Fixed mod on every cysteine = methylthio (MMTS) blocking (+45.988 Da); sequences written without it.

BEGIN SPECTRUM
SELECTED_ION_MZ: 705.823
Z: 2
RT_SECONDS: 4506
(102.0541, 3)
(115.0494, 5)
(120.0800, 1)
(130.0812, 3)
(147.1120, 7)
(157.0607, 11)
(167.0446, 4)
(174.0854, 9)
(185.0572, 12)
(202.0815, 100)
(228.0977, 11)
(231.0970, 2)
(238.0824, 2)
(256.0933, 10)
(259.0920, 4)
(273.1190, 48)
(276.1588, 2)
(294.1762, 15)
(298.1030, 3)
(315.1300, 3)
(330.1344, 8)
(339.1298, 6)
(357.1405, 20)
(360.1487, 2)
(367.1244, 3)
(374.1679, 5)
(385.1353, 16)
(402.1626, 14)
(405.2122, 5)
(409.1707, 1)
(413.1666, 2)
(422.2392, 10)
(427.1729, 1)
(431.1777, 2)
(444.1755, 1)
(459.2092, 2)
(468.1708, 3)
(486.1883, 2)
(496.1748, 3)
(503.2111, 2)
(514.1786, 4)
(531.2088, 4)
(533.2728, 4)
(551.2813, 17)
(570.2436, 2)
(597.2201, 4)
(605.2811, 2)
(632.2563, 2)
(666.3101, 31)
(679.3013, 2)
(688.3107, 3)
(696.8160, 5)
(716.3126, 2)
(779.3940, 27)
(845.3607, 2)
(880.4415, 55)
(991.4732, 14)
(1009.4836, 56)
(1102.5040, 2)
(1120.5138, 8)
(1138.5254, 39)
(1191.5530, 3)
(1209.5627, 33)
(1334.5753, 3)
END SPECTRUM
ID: SNAEETLDEQFK (high)
Calculated monoisotopic mass: 1409.6311 Da
Share of listed intensity explained: 82%
Bonds covered: 9 of 11
Measured neutral mass: 1409.631 Da
Fragment assignments: 202.0815 is b2; 1009.4836 is y8; 880.4415 is y7; 273.1190 is b3; 1138.5254 is y9; 1209.5627 is y10; 666.3101 is y5; 779.3940 is y6; 551.2813 is y4; 385.1353 is b4-NH3; 991.4732 is y8-H2O; 402.1626 is b4; 185.0572 is b2-NH3; 256.0933 is b3-NH3; 422.2392 is y3; 174.0854 is a2; 1120.5138 is y9-H2O; 147.1120 is y1; 374.1679 is a4; 696.8160 is precursor-H2O^2+; 405.2122 is y3-NH3; 531.2088 is b5; 514.1786 is b5-NH3; 533.2728 is y4-H2O; 259.0920 is int. EE; 1191.5530 is y10-H2O; 315.1300 is int. NAE; 102.0541 is imm(E); 632.2563 is b6; 431.1777 is int. AEET; 459.2092 is int. ETLD; 503.2111 is a5; 231.0970 is int. ET; 605.2811 is y10^2+; 120.0800 is imm(F); 444.1755 is int. NAEE

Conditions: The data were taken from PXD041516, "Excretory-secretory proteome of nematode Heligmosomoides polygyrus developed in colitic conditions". Organism(s): Heligmosomoides polygyrus bakeri. Recorded for this sample: material: excretory-secretory products; time: L4 stage (6 days post infection). The protease here was trypsin. What were the spectra measured on? LTQ Orbitrap Elite.